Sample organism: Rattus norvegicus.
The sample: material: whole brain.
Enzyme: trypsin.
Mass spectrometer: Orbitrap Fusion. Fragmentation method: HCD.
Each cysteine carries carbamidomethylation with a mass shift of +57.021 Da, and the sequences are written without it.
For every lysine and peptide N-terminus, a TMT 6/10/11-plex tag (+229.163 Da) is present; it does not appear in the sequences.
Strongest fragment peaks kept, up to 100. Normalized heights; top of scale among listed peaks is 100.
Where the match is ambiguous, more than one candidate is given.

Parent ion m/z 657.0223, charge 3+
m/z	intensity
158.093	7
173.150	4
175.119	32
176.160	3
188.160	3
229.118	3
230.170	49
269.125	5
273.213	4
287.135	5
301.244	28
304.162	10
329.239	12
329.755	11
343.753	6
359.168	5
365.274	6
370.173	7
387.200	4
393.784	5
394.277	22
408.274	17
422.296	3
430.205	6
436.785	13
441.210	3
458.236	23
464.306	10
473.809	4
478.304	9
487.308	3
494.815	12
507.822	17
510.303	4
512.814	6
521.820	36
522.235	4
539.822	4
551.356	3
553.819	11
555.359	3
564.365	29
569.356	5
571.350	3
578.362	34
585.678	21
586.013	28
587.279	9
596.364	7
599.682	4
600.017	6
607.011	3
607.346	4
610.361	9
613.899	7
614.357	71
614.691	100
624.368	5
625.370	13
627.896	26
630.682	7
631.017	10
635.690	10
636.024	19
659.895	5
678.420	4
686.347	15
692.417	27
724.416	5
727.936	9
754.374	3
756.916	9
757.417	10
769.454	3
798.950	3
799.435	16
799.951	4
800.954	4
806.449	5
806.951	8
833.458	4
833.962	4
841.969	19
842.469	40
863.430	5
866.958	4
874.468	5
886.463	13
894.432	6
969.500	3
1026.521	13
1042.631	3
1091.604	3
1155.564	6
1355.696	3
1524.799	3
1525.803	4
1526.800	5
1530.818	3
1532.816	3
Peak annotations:
175.119 → y1+
304.162 → y2+
522.235 → y4+
863.430 → y7+
329.239 → b1+
343.753 → b2++
408.274 → b3++
436.785 → b4++
510.303 → b5++
553.819 → b6++
610.361 → b7++
659.895 → b8++
724.416 → b9++
833.458 → b11++
158.093 → y1-NH3+
287.135 → y2-NH3+
387.200 → y3-CH4SO+
458.236 → y4-CH4SO+
587.279 → y5-CH4SO+
686.347 → y6-CH4SO+
799.435 → y7-CH4SO+
886.463 → y8-CH4SO+
1042.631 → b6-CH4SO+
301.244 → a1+
635.690 → precursor-CH4SO+++
230.170 → cleaved tag
636.024 → precursor-CH4SO+++ 13C
833.962 → b11++ 13C
Peptide: VKEGM[Oxidation]SIVEAM[Oxidation]ER
Confidence: high
Elemental formula: C77[13C]8H147N19[15N]2O27S2; Calculated monoisotopic mass: 1968.0426 Da; Bond coverage: 11 of 12; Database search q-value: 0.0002; Measured neutral mass: 1968.045 Da; Order not fixed by the main ion series: A10-M11